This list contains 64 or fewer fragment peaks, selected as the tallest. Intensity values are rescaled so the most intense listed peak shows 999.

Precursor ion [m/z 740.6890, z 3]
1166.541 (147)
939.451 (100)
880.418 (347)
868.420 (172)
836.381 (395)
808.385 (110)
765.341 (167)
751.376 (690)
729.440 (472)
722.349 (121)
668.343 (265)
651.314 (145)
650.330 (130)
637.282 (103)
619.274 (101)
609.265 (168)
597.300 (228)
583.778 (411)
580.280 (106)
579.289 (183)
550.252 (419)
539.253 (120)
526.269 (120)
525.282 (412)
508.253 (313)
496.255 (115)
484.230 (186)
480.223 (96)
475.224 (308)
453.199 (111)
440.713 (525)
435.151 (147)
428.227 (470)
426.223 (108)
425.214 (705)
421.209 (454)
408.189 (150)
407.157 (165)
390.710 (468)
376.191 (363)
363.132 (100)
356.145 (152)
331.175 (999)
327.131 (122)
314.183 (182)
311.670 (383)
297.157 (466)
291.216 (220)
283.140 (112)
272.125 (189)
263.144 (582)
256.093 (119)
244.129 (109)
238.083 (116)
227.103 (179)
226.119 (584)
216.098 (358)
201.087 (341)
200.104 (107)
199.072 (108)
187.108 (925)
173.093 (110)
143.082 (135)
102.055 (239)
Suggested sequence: (itraq4)-ADPPPEESQAPQAQTAAAEAP [high]
Elemental formula: C91[13C]3H146N25[15N]O36 | Calculated monoisotopic mass: 2219.0464 Da | Share of listed intensity explained: 45% | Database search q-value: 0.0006 | From protein: Protein Wiz (WIZ, O95785) | Position in protein: 1631-1651 | Species: Homo sapiens
Ion assignments: 102.055 -> immonium E, 187.108 -> y2, 226.119 -> internal TAA-H2O, 244.129 -> internal TAA, 272.125 -> internal AAE, 297.157 -> internal QAP, 331.175 -> b2, 356.145 -> internal PEE, 421.209 -> internal PPPE, 425.214 -> internal QAPQ, 428.227 -> b3, 453.199 -> internal PPEE, 525.282 -> b4, 550.252 -> internal PPPEE, 597.300 -> internal PQAQTA, 637.282 -> internal PPPEES, 751.376 -> b6, 880.418 -> b7, 939.451 -> y10-H2O, 1166.541 -> b10

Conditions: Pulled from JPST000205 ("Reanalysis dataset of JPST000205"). Organism: Homo sapiens. Sample conditions: strain: HCT116; material: cells; health: colorectal cancer; itraq mix: metastatic clone (116, 117) vs non-metastatic parent clone (114, 115). Cleavage enzyme: trypsin. Acquisition was done on LTQ Orbitrap Velos.